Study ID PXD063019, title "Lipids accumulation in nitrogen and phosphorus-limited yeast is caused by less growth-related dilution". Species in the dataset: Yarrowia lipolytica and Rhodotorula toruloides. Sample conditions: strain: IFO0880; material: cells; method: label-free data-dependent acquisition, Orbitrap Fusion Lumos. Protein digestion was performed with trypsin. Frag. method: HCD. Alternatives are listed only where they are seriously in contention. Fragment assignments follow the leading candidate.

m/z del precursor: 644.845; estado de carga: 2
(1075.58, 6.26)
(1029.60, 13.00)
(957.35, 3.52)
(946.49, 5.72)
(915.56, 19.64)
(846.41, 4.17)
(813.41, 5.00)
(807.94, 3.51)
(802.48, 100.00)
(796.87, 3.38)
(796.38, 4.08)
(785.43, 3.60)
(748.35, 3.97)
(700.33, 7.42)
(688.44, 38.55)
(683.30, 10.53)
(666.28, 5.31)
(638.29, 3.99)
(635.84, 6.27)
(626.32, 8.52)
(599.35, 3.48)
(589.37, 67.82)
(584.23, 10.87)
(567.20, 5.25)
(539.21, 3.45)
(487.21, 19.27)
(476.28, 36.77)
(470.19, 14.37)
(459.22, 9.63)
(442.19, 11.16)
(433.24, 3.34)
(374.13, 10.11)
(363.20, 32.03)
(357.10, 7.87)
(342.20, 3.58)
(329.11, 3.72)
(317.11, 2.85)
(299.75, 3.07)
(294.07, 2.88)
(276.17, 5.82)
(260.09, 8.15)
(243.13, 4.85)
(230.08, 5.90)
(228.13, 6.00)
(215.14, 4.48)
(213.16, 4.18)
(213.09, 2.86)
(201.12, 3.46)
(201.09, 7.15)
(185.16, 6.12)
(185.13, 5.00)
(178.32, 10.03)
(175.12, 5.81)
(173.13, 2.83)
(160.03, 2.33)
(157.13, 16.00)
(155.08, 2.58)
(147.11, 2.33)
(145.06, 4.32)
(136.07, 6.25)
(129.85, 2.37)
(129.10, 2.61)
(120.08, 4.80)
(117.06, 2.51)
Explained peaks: y1 175.12 | y2 276.17 | y3 363.20 | y4 476.28 | y5 589.37 | y6 688.44 | y7 802.48 | y8 915.56 | y9 1029.60 | b2 145.06 | b3 260.09 | b4 374.13 | b5 487.21 | b8 813.41 | b4-NH3 357.10 | b5-NH3 470.19 | b6-NH3 584.23 | b7-NH3 683.30 | b8-NH3 796.38 | a2 117.06 | a5 459.22 | precursor-H2O++ 635.84 | internal-LS-CO 173.13 | internal-VL-CO 185.16 | internal-LS 201.12 | internal-VL 213.16 | internal-NL 228.13 | internal-DN 230.08
Peptide call: SGDNLNVLLSTR
Assignment confidence: 99%
Other candidates: none
Formula: C53H93N17O20
Matched intensity: 72%
Backbone bonds with an ion: 10 of 11
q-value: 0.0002
Measured neutral mass: 1287.675 Da
Order taken from the database: S1-G2